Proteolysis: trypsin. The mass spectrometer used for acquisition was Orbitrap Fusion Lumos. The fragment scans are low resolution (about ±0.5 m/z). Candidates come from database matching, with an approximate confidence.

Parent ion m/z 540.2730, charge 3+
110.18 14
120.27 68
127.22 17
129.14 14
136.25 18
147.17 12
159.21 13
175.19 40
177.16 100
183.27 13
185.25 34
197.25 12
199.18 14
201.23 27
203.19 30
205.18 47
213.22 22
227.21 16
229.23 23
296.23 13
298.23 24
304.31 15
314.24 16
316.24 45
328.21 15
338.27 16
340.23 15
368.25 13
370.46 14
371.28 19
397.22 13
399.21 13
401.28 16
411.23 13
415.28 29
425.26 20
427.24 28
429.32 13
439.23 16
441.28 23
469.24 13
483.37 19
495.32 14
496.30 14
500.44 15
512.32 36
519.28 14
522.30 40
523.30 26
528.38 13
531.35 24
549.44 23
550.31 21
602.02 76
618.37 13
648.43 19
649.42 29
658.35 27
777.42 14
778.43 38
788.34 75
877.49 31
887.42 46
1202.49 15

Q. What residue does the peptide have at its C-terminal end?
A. Lysine, symbol K.

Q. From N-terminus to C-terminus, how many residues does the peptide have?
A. Residue count: 14.

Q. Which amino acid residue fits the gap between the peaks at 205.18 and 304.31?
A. The observed gap, 99.13, agrees with the residue mass of valine (V), 99.07.

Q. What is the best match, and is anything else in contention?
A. GFVLSDIVWAC(cam)HSK
Chance of being right: 99%

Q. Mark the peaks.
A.
  110.18 imm. H
  120.27 imm. F
  129.14 y(1)-H2O
  147.17 y(1)
  159.21 imm. W
  177.16 a(2)
  205.18 b(2)
  304.31 b(3)
  371.28 y(3)
  399.21 b(4)-H2O
  531.35 y(4)
  602.02 y(10) 2+ or y(5)
  658.35 y(11) 2+
  788.34 y(6)
  887.42 y(7)
  1202.49 y(10)

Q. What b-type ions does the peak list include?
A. b2 and b3.